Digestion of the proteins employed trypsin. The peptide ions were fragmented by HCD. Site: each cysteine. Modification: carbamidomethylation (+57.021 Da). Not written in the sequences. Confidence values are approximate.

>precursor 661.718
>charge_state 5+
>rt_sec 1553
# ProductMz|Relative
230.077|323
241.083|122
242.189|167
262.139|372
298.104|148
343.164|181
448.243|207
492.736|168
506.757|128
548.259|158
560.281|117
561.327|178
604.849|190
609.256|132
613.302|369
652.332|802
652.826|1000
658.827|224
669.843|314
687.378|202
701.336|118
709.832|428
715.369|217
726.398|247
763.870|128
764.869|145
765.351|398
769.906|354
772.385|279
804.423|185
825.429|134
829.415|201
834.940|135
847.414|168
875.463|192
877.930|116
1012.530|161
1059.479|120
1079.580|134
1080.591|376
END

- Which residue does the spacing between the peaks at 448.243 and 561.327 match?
  The difference is 113.084, which corresponds to leucine or isoleucine (L/I), residue mass 113.084.

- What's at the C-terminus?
  Lysine (K).

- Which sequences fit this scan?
  NDIQTHIIHDELNNTQNYEHAQDISVDK
Probability: 0.99

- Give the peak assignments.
  y11^2	652.826
y12^2	709.832
y13-17^2	765.351
y2	262.139
b2	230.077
b13^2	772.385
b11^2	658.827
b12^2	715.369
y4	448.243
b14^2	829.415
y8	875.463
y7	804.423
b3	343.164
y5	561.327
y9	1012.530
y13-18^2	764.869
y9^2	506.757
b13-17^2	763.870
y18^2	1059.479
y12-17^2	701.336

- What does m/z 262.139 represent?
  m/z 262.139 is due to y2, that is, the last 2 residues (DK), charge 1+.

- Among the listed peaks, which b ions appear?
  b2, b3, b11, b12, b13 and b14.

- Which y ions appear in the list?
  y2, y4, y5, y7, y8, y9, y11, y12 and y18.